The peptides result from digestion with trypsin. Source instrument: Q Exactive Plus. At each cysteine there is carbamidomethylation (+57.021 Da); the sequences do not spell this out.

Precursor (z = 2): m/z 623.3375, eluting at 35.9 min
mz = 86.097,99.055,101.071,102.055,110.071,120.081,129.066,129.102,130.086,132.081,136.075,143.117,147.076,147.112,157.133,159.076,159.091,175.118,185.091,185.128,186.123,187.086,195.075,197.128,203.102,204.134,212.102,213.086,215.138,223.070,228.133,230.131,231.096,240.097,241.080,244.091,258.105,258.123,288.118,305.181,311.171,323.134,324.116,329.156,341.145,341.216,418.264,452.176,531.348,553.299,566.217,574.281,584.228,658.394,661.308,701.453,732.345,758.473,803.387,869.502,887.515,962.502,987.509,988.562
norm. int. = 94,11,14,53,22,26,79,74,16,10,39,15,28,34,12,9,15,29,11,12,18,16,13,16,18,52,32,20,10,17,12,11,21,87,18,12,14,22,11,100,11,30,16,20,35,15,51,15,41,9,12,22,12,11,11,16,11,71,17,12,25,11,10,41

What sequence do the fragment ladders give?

Precursor m/z 623.3375, charge 2+, neutral mass 1244.660 Da.

In the y series, reading runs from the C-terminus and begins at water plus a proton (19.018):
y1 147.112: +128.094 = K
y2 204.134: +57.022 = G
y3 305.181: +101.047 = T
y4 418.264: +113.083 = L/I
y5 531.348: +113.084 = L/I
y7 701.453: +170.105 = a gap, perhaps A + V, or G + L/I
y8 758.473: +57.020 = G
y9 887.515: +129.042 = E
y10 988.562: +101.047 = T
Interval from the last y ion to the full peptide (MH+): 257.11 = a gap, perhaps A + W, or E + Q

That gives [257.11]TEG[170.105]LLTGK; these steps do not settle the rest. Leu and Ile weigh the same, so both are written L.

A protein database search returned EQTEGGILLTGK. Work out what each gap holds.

EQ accounts for the 257.11 gap (calc. 257.101).
GI accounts for the 170.105 gap (calc. 170.106).
Peptide mass: 1244.661 Da (calculated).

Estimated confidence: 99%
Peak assignments: 147.112 y1; 204.134 y2; 305.181 y3; 418.264 y4; 531.348 y5; 701.453 y7; 758.473 y8; 887.515 y9; 988.562 y10; 258.105 b2; 129.102 y1-H2O; 130.086 y1-NH3; 186.123 y2-H2O; 869.502 y9-H2O; 240.097 b2-H2O; 241.080 b2-NH3; 341.145 b3-H2O; 584.228 b6-H2O; 102.055 a1; 159.076 internal TG; 197.128 internal LT-H2O; 203.102 internal TE-CO; 213.086 internal TE-H2O; 215.138 internal LT; 228.133 internal GGI; 231.096 internal TE; 244.091 internal EGG; 288.118 internal TEG; 341.216 internal GGIL; 86.097 L/I immonium; 101.071 Q immonium
Probable co-eluting peptide: AWALAASPESNK/2 at m/z 622.82, with 258.123 b2; 574.281 y5; 661.308 y6; 732.345 y7; 803.387 y8; 987.509 y10